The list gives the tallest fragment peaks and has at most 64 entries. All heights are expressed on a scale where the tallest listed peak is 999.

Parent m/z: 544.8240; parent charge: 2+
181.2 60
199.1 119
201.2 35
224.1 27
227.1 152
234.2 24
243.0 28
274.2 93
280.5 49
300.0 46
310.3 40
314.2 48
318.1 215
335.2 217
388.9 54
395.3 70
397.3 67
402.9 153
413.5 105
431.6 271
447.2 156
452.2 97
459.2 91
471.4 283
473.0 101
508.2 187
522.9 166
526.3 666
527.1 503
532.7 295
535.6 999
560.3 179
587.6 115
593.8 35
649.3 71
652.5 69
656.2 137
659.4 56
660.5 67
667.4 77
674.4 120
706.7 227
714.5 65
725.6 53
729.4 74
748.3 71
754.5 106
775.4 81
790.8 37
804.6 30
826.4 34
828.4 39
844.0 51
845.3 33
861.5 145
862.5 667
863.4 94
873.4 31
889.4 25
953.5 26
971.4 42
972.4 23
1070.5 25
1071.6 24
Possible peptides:
1. IISTEPLPGR[Label:13C(6)] (0.99)
Molecular formula: C42[13C]6H83N13O15
Mass error: +0.1 ppm
Explained intensity: 43%
Backbone bonds with an ion: 5 of 9
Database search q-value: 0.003
Taxon: Homo sapiens
Observed mass: 1087.633 Da
Order taken from the database: E5-L7, P8-G9
Matched peaks:
p-H2O++: 535.6
y8: 862.5
b5-H2O: 526.3
y3: 335.2
y3-NH3: 318.1
b2: 227.1
y6: 674.4
a2: 199.1
b7: 754.5
y8 iso1: 863.4
y7: 775.4
b4-H2O: 397.3
y1: 181.2
b3: 314.2

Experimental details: Sampled organism(s): Homo sapiens. Affinity purification of GFP-tagged H/ACA RNP proteins (NAF1, NHP2, GAR1) from inducible HEK293 cells with SILAC labelling against control cells without the tagged protein. The aim is to map the interactome and the assembly intermediates of box H/ACA RNPs. Recorded for this sample: strain: Flp-In T-REx 293; material: cells; time: 3 h induction. The protease used was trypsin. The instrument in this experiment was LTQ Orbitrap Elite. Fragments were measured at unit resolution, so match them within 0.5 m/z.